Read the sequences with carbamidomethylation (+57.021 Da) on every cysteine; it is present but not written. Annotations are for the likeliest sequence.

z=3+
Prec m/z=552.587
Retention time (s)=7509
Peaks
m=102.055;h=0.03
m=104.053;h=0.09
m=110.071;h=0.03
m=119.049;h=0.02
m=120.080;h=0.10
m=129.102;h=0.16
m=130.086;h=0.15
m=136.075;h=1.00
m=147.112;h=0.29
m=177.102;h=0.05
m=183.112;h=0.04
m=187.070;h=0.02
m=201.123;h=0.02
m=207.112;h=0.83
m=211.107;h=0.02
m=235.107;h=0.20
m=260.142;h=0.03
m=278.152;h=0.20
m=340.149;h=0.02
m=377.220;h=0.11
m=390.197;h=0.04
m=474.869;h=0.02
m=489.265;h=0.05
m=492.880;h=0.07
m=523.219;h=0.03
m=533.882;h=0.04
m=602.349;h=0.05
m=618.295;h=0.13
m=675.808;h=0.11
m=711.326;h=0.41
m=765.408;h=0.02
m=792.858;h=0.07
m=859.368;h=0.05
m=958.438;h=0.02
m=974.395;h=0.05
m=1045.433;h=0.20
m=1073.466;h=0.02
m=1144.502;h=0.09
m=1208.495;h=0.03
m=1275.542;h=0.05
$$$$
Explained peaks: 147.112 [y1 +K], 278.152 [y2 +M], 377.220 [y3 +V], 618.295 [y9^2+], 675.808 [y10^2+ +D], 711.326 [y11^2+ +A], 792.858 [y12^2+ +Y], 235.107 [b2 +AY], 129.102 [y1-18], 130.086 [y1-17], 260.142 [y2-18], 207.112 [a2], 187.070 [int AD], 104.053 [imm(M)], 120.080 [imm(F)], 136.075 [imm(Y)]
Likeliest peptide: AYADFYRNYDVMK [confident, 99%]
Formula: C76H106N18O22S
Calculated mass: 1654.7450 Da
Matched intensity: 78%
Taxon: Homo sapiens

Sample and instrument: Organism of origin: Homo sapiens. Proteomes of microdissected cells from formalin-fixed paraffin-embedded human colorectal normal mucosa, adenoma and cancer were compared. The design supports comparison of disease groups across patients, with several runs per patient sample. Sample details: material: colorectal tissue, microdissected cells (FFPE); clinical group: adenoma. The digestion used trypsin. Fragmentation was done with HCD.